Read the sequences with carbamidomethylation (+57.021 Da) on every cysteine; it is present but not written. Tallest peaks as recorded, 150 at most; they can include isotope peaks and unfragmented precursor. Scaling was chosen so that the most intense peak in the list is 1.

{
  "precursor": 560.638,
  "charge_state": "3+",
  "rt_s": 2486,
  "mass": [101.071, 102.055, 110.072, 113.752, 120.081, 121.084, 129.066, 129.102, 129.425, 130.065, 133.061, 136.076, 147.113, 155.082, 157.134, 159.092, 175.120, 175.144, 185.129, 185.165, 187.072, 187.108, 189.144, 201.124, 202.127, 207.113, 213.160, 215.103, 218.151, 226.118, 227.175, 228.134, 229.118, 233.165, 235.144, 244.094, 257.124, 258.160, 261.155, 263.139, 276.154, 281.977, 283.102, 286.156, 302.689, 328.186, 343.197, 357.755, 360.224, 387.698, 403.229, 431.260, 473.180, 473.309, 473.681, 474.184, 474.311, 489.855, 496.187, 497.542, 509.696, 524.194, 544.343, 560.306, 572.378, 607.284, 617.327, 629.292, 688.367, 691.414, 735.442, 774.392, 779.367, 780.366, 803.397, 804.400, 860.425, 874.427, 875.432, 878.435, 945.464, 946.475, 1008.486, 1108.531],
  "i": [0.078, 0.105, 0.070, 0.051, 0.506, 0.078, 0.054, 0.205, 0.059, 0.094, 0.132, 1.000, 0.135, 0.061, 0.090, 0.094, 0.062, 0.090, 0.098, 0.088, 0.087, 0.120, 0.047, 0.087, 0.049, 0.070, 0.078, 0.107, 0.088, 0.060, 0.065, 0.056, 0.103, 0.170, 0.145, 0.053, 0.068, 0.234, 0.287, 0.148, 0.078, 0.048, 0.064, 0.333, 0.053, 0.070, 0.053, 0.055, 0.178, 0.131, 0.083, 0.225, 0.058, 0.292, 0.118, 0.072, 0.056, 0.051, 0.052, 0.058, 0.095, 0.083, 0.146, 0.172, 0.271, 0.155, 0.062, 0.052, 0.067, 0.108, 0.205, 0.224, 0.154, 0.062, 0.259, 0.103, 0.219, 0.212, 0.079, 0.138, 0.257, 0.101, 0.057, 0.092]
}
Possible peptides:
- KPEVYADAAYVIVNK - secure, 99%
Molecular formula: C78H122N18O23; Monoisotopic mass: 1678.8930 Da; Explained intensity: 37%; Source protein: Possible iron-regulated short-chain dehydrogenase/reductase (Rv3224, O05842); Protein positions: 216-230; Species: Mycobacterium tuberculosis; Neutral mass: 1678.892 Da; Residues whose order the peaks leave open: K1-Y5
Assignments: {"136.076": "Y immonium", "473.309": "y4+", "261.155": "y2+", "572.378": "y5+", "803.397": "b7+", "945.464": "b9+", "874.427": "b8+", "735.442": "y6+", "129.102": "y1-H2O+", "360.224": "y3+", "147.113": "y1+", "102.055": "E immonium", "804.400": "b7+ iso1", "946.475": "b9+ iso1", "1108.531": "b10+", "875.432": "b8+ iso1", "688.367": "b6+", "617.327": "b5+", "474.311": "y4+ iso1", "343.197": "y3-NH3+"}

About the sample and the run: Species listed for the study: Homo sapiens and Mycobacterium tuberculosis H37Rv. Recorded for this sample: material: exhaled breath condensate; extract: total protein, trypsin digest. The proteins were cleaved with trypsin. What were the spectra measured on? Q Exactive HF-X.